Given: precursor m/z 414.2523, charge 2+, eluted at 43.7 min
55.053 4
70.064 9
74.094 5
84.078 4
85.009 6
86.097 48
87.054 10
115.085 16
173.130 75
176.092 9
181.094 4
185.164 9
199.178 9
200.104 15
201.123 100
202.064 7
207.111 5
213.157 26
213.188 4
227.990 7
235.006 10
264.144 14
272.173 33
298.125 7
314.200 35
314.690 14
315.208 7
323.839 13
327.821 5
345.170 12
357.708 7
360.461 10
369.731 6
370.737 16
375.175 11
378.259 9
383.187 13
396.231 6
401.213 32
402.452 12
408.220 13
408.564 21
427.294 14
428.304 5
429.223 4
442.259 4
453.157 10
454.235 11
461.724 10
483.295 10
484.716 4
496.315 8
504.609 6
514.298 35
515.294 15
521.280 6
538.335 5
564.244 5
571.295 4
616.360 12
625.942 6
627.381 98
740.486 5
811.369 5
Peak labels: {"y2 +PR": 272.173, "y3 +E": 401.213, "y4 +L": 514.298, "y5 +L": 627.381, "y5++": 314.200, "y6++ +L": 370.737, "b2 +SL": 201.123, "b4 +LL": 427.294, "a2": 173.130, "immonium P": 70.064, "immonium L/I": 86.097}
Sequence: SLLLEPR (confidence 98%)
Modified residues: none
Calculated monoisotopic mass: 826.4913 Da
Error: -1.5 ppm
Matched intensity: 52%
Bond coverage: 5 of 6
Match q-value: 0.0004
Protein match: Protein ABCI7 (L484_023299, W9RZ07)
Residues whose order the peaks leave open: P6-R7

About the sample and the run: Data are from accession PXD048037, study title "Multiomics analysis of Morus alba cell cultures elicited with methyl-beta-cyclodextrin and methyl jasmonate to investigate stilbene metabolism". This one is from Morus alba. Sample details: material: suspension culture cells; extract: total protein, phenol extraction, tryptic digest; time: 72 h. Protease for the digest: trypsin. Peptides were fragmented with CID and the spectra were recorded on 6550 iFunnel Q-TOF LC/MS.